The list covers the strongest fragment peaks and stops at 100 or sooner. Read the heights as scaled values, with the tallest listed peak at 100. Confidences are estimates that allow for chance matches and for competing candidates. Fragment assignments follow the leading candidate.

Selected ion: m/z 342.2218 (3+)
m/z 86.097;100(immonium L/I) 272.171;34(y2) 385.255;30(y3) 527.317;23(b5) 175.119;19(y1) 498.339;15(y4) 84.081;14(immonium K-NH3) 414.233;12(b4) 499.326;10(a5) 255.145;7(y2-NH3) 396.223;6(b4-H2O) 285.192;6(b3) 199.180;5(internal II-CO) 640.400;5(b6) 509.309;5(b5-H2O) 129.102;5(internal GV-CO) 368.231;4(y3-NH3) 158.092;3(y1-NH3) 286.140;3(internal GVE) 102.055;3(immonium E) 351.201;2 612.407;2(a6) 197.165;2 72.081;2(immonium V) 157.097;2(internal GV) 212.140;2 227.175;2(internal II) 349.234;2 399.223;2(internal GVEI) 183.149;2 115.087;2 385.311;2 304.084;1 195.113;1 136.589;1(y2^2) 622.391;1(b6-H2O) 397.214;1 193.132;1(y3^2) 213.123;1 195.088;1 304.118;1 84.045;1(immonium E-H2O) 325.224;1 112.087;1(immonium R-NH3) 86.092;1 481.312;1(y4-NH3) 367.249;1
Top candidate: KGVEIILPR [99%]
Mods: none; Chemical formula: C47H85N13O12; Bond coverage: 6 of 8; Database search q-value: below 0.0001; Stretches of unproven order: K1-V3

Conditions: organism=Maribacter sp. MAR_2009_72. Digestion of the proteins employed trypsin. Tandem mass spectra were obtained on Q Exactive HF by means of HCD fragmentation.